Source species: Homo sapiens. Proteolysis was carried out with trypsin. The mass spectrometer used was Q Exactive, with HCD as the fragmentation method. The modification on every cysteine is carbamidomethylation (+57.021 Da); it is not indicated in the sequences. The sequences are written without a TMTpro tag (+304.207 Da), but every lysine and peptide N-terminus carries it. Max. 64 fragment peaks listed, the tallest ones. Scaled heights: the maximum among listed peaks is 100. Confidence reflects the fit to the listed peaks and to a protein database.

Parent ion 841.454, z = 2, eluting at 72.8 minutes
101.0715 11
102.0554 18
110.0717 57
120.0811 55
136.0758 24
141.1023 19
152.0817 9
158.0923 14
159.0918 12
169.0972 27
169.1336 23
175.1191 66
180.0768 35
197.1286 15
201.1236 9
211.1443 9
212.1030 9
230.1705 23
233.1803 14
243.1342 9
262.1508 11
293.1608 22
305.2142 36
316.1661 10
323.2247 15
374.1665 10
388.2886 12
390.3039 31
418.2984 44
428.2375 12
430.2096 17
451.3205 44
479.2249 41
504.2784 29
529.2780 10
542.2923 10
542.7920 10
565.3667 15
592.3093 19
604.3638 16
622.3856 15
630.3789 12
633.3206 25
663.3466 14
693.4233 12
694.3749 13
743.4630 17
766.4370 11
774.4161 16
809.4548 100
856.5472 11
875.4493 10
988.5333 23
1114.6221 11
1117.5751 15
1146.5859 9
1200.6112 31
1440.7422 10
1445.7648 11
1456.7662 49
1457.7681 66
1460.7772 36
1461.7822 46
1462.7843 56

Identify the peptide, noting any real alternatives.
LM[Oxidation]ELLEEISER
Match probability: 99%

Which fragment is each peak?
- 102.0554: imm. E
- 158.0923: y1-NH3
- 175.1191: y1
- 305.2142: whole tag
- 374.1665: y3-NH3
- 390.3039: a1
- 418.2984: b1
- 504.2784: y4
- 630.3789: b3-CH4SO
- 633.3206: y5
- 694.3749: b3
- 743.4630: b4-CH4SO
- 809.4548: prec-CH4SO(2+)
- 856.5472: b5-CH4SO
- 875.4493: y7
- 988.5333: y8
- 1117.5751: y9
- 1200.6112: y10-CH4SO

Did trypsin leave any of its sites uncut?
Count: 0.

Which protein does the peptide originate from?
N-alpha-acetyltransferase 20 (NAA20, P61599), residues 92 to 102.